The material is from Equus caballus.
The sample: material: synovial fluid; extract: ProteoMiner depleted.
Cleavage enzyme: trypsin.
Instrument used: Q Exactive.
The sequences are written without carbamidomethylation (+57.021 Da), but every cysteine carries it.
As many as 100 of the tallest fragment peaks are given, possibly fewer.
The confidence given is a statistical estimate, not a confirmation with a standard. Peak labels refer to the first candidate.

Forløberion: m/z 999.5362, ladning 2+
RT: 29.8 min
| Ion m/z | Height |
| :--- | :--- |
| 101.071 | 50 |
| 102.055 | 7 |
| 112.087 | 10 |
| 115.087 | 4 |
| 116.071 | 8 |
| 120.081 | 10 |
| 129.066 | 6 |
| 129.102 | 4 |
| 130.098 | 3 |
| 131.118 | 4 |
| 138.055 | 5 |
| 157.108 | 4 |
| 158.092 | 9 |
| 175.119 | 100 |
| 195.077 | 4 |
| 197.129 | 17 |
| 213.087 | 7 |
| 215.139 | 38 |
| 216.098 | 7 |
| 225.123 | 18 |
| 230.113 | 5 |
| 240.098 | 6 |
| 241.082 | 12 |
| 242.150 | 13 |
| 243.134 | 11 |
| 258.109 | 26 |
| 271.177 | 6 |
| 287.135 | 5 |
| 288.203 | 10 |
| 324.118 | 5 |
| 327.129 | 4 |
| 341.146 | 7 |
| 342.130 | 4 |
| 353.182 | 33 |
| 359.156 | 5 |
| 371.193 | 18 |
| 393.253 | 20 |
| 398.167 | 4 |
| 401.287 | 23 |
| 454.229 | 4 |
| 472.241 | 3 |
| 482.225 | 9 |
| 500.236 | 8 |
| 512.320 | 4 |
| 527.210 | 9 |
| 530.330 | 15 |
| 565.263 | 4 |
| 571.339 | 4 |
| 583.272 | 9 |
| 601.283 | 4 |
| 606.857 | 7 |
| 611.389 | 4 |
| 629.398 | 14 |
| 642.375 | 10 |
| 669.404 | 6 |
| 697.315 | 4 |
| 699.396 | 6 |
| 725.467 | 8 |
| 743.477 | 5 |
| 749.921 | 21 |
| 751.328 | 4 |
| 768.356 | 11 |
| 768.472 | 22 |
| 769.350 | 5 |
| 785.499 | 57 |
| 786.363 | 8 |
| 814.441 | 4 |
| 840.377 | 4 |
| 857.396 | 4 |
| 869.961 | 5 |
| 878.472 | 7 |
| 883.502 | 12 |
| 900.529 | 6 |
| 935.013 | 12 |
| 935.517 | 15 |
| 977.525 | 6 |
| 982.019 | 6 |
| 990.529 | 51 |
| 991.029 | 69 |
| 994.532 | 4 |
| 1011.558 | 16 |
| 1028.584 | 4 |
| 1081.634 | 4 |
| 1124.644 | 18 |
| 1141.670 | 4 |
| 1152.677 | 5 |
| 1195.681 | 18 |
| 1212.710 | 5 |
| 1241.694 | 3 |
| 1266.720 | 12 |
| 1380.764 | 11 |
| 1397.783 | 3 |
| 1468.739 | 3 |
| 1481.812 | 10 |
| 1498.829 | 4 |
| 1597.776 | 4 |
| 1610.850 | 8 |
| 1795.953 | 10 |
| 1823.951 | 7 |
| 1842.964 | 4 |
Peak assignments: 101.07 imm. Q, 102.06 a1, 112.09 imm. R-NH3, 157.11 y1-H2O, 158.09 y1-NH3, 175.12 y1, 215.14 a2, 216.10 int(TN), 225.12 b2-H2O, 230.11 int(QE-CO), 240.10 int(QE-H2O), 242.15 int(LQ), 243.13 b2, 258.11 int(QE), 271.18 y2-NH3, 287.14 int(TNA), 288.20 y2, 341.15 int(QET-H2O), 353.18 b3-H2O, 359.16 int(QET), 371.19 b3, 401.29 y3, 472.24 a4, 482.23 b4-H2O, 500.24 b4, 512.32 y4-H2O, 530.33 y4, 571.34 y9²⁺, 583.27 b5-H2O, 601.28 b5, 606.86 y10²⁺, 642.38 y11²⁺, 669.40 y5-NH3, 697.32 b6-H2O, 699.40 y12²⁺, 749.92 y13²⁺, 768.36 b7-H2O, 768.47 y6-NH3, 785.50 y6, 786.36 b7, 814.44 y14²⁺, 840.38 b8-NH3, 857.40 b8, 869.96 y15-NH3²⁺, 878.47 y15²⁺, 883.50 y7-NH3, 900.53 y7, 935.01 y16²⁺, 935.52 y16²⁺ iso1, 990.53 p-H2O²⁺, 991.03 p-NH3²⁺, 1011.56 y8-NH3, 1028.58 y8, 1124.64 y9-NH3, 1141.67 y9, 1195.68 y10-NH3, 1212.71 y10, 1266.72 y11-NH3, 1380.76 y12-NH3, 1397.78 y12, 1468.74 b13, 1481.81 y13-NH3, 1498.83 y13, 1597.78 b14, 1610.85 y14-NH3, 1795.95 a16, 1823.95 b16
Proposed peptide: ELQETNAALQDVRELLR (99%)
Modified residues: none; Molecular formula: C84H144N26O30; Theoretical neutral mass: 1997.0542 Da; Precursor error: +1.8 ppm; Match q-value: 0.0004; Protein: Cartilage oligomeric matrix protein (COMP, F6U3D3); Precursor neutral mass: 1997.058 Da; Residues whose order the peaks leave open: V12-R13